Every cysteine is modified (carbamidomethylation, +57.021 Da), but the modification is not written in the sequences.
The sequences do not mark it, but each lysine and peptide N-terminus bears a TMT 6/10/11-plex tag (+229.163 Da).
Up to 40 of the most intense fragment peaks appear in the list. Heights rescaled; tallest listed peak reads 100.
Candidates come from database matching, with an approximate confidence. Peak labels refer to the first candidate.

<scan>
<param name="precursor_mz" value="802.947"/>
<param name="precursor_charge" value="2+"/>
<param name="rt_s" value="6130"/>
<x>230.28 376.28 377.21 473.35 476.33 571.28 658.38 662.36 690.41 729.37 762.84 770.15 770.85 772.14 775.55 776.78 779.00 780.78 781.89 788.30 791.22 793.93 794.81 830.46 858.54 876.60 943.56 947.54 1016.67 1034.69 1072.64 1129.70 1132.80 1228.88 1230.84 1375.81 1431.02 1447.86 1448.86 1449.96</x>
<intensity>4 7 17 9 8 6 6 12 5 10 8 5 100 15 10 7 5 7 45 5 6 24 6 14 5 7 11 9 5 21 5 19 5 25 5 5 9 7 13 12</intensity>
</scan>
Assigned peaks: [(377.21, "b1"), (476.33, "b2"), (571.28, "y5"), (658.38, "y6"), (662.36, "b4"), (729.37, "y7"), (775.55, "b5"), (793.93, "p-H2O++"), (830.46, "y8"), (858.54, "b6-H2O"), (876.60, "b6"), (943.56, "y9"), (947.54, "b7"), (1016.67, "b8-H2O"), (1034.69, "b8"), (1072.64, "y10"), (1129.70, "y11"), (1228.88, "y12"), (1230.84, "b10"), (1431.02, "b12")]
Candidate peptides:
- FVGQ(+0.98)LTASPVAER: very strong
Formula: C69[13C]4H118N17[15N]O22
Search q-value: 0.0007
Species: Paratrimastix pyriformis
Residues whose order the peaks leave open: P9-V10, A11-E12

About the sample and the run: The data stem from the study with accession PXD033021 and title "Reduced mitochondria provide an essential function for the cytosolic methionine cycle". Species sampled: Paratrimastix pyriformis. The protease used was trypsin. The measurements used Orbitrap Fusion as the mass spectrometer and CID for fragmentation. The fragment scans are low resolution (about ±0.5 m/z).